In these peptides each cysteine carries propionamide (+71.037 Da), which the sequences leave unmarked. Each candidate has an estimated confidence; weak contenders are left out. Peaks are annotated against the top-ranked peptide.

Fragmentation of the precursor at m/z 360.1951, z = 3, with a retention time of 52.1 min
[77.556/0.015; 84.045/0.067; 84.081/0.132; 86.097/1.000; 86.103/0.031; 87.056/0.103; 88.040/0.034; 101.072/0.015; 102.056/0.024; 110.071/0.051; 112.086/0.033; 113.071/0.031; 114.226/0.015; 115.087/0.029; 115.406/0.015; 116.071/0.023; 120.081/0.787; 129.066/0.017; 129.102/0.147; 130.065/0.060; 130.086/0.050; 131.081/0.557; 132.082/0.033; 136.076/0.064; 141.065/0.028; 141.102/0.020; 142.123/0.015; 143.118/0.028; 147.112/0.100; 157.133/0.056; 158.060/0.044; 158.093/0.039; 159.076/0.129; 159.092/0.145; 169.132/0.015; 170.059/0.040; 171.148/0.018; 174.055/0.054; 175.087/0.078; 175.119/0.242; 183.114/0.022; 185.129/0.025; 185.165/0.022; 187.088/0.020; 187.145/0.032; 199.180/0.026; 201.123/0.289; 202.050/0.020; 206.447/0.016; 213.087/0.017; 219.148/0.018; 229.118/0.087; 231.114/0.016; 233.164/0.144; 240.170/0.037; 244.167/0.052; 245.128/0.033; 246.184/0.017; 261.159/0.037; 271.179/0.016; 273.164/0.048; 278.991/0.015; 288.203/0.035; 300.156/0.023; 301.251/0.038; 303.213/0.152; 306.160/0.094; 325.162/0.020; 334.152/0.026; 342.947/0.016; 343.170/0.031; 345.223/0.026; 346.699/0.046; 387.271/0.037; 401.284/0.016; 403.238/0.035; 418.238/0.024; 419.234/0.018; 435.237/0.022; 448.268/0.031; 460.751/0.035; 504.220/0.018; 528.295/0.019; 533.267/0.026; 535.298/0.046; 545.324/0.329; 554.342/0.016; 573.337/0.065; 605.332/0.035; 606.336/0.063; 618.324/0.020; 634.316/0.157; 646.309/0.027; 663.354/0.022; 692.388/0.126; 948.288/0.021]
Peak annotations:
* 86.097 = immonium L/I
* 120.081 = immonium F
* 131.081 = a2
* 545.324 = y4
* 201.123 = internal-DI-CO
* 175.119 = y1
* 233.164 = internal-IF-CO
* 159.076 = b2
* 692.388 = y5
* 306.160 = y2
* 229.118 = internal-DI
* 273.164 = y4(2+)
* 346.699 = y5(2+)
* 158.093 = y1-NH3
* 261.159 = internal-IF
* 240.170 = internal-PK(+14.02)
* 460.751 = y7(2+)
* 403.238 = y6(2+)
* 88.040 = immonium D
* 245.128 = internal-FP
* 112.086 = immonium R-NH3
* 448.268 = y3
* 141.065 = b2-H2O
* 300.156 = internal-ADI
* 528.295 = y4-NH3
Likeliest peptide: SADIFPK(+14.02)MR, 90%
Theoretical neutral mass: 1077.5641 Da | Intensity explained: 60% | Bonds covered: 7 of 8 | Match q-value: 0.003 | Residues the ladder does not order: S1-A2

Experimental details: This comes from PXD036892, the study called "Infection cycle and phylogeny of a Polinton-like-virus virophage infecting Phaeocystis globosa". Recorded for this sample: method: Q Exactive HF. The digest was prepared with trypsin. These are HCD spectra.